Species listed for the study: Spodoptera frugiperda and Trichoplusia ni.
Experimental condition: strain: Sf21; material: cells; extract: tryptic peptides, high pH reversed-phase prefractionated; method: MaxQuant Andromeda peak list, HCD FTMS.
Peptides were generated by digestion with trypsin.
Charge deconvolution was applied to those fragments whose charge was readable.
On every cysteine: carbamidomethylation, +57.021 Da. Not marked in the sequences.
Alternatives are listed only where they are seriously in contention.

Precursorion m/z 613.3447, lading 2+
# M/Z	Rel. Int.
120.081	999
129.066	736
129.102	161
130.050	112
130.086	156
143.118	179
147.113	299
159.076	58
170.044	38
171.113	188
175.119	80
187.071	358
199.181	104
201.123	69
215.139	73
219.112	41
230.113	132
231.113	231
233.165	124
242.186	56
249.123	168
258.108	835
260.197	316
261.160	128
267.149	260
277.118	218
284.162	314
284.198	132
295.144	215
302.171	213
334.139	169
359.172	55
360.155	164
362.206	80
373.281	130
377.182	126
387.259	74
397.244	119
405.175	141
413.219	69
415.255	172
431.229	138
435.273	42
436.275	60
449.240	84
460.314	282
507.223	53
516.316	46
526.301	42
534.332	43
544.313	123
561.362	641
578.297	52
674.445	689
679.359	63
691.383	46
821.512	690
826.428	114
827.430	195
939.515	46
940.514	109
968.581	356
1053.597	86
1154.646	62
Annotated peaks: 147.113 = y1 | 260.197 = y2 | 373.281 = y3 | 460.314 = y4 | 561.362 = y5 | 674.445 = y6 | 821.512 = y7 | 968.581 = y8 | 1154.646 = y10 | 129.066 = b2 | 258.108 = b3 | 405.175 = b4 | 129.102 = y1-H2O | 130.086 = y1-NH3 | 242.186 = y2-H2O | 230.113 = a3 | 377.182 = a4 | 159.076 = int. GE-CO | 187.071 = int. GE | 201.123 = int. SL | 215.139 = int. IT | 233.165 = int. FI-CO | 249.123 = int. EF-CO | 261.160 = int. FI | 267.149 = int. FF-CO | 277.118 = int. EF | 284.162 = int. ITS-H2O | 295.144 = int. FF | 302.171 = int. ITS | 334.139 = int. GEF | 362.206 = int. FIT | 415.255 = int. ITSL | 449.240 = int. FITS | 120.081 = F immonium
Sequence: AGEFFITSLLK (99%)
Modifications: none | Theoretical neutral mass: 1224.6754 Da | Error: -0.5 ppm | Matched intensity: 77% | Backbone bonds with an ion: 10 of 10 | Precursor neutral mass: 1224.675 Da